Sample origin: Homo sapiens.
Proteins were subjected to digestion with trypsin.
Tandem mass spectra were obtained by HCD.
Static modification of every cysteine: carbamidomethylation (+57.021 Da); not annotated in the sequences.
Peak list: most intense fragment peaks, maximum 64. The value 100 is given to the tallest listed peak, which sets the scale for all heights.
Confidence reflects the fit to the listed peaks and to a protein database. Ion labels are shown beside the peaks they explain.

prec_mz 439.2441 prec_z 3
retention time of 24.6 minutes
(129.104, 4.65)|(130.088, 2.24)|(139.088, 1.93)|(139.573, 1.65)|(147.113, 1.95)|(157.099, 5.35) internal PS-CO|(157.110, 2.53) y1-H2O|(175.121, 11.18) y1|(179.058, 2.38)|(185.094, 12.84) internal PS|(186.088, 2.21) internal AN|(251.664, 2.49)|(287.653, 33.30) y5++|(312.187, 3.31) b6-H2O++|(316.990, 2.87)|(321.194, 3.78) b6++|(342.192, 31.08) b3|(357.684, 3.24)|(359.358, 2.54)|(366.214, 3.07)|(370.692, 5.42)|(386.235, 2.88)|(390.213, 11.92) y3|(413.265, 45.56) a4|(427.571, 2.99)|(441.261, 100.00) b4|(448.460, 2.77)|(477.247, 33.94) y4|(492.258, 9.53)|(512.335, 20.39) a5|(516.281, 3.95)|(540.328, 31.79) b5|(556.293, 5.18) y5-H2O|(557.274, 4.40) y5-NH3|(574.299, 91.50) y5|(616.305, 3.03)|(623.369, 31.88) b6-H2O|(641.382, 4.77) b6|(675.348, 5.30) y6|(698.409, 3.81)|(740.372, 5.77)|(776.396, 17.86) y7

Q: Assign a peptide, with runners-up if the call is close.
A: RANVVTTPSTNR
Assignment confidence: almost certain, 99%
Close rivals: nothing close

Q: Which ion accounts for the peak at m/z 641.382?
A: m/z 641.382 is assigned as b6, that is, the first 6 residues (RANVVT), charge 1+.